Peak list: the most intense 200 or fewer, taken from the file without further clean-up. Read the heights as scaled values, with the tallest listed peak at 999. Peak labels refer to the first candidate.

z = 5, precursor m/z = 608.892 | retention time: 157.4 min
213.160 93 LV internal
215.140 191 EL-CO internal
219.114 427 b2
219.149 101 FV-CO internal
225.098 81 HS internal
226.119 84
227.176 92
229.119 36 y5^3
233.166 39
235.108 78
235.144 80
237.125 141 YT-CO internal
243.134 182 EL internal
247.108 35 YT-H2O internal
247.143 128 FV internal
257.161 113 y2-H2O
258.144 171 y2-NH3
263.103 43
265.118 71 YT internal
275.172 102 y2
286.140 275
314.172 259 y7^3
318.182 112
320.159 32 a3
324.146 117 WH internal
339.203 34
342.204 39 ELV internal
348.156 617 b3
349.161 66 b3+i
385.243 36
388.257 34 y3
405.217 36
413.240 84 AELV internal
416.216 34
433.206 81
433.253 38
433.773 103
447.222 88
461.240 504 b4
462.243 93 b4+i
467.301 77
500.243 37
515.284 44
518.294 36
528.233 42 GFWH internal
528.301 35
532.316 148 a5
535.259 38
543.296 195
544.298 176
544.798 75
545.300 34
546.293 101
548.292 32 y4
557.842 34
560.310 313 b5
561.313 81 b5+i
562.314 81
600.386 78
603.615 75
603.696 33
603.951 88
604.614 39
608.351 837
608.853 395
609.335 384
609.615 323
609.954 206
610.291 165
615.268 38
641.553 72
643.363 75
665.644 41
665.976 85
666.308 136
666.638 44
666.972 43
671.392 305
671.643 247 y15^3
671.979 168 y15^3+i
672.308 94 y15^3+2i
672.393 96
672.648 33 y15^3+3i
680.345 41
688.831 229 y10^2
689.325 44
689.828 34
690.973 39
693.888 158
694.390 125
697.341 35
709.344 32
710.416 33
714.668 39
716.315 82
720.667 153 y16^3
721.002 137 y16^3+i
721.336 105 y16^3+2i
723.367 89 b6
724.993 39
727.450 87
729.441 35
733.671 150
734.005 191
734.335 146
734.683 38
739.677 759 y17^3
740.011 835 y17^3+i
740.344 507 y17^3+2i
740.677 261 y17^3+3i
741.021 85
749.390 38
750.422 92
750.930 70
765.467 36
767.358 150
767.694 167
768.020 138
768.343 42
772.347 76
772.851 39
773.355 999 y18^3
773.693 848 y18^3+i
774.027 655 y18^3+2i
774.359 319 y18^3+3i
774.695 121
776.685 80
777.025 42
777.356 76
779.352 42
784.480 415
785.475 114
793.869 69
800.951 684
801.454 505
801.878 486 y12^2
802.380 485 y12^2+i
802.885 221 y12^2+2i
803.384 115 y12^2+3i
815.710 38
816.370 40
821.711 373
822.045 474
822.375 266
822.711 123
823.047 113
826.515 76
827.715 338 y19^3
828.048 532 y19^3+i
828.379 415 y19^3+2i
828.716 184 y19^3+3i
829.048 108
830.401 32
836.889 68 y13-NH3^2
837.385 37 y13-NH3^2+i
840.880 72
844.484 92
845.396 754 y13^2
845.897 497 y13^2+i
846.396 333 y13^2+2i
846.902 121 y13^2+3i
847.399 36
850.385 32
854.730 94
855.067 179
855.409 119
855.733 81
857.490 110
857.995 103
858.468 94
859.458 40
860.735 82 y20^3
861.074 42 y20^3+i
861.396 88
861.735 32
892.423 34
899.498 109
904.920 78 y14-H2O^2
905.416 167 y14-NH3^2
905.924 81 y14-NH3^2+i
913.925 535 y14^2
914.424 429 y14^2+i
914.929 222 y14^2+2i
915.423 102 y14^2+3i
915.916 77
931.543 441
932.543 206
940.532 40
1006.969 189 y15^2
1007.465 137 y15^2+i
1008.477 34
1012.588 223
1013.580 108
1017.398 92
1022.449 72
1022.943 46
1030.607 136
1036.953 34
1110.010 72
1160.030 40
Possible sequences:
- FAELVYTGFWHSPEC[+57.0215]EFVRHC[+57.0215]IQK (almost certain)
Mods: carbamidomethylation on C15 and carbamidomethylation on C21; Formula: C140H198N36O37S2; Intensity explained: 54%; Cleavages seen: 17 of 23; Observed mass: 3039.424 Da; Residues whose order the peaks leave open: F1-A2, P13-E14, C15-F17, V18-R19, Q23-K24

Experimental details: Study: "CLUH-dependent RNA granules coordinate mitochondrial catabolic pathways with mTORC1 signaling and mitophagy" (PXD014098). The sample is from Mus musculus. Sample conditions: material: primary hepatocytes; genotype: liver-specific Cluh knockout. Digestion: trypsin. Fragmentation by HCD; spectra measured on Q Exactive.